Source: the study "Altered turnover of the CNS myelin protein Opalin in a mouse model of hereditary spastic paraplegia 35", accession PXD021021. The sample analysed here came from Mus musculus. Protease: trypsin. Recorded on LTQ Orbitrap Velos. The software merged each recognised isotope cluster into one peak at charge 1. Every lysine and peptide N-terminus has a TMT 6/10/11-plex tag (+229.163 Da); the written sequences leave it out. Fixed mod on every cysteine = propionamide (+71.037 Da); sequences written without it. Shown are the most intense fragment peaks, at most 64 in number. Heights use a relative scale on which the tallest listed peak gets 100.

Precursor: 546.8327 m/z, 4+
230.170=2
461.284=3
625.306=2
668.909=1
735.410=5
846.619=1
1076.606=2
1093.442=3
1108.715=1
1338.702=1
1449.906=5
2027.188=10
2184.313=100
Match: HRPDLIDFDKLK 0.90
Chemical formula: C92[13C]12H169N22[15N]3O25; Theoretical neutral mass: 2183.3035 Da; Precursor error: -0.8 ppm; Backbone bonds with an ion: 3 of 11; Precursor neutral mass: 2183.302 Da
Annotated peaks: p (2184.313) | b4 (735.410) | y8 (1449.906) | intact tag (230.170) | b7 (1076.606) | y3 (846.619) | b9 (1338.702) | y5 (1108.715)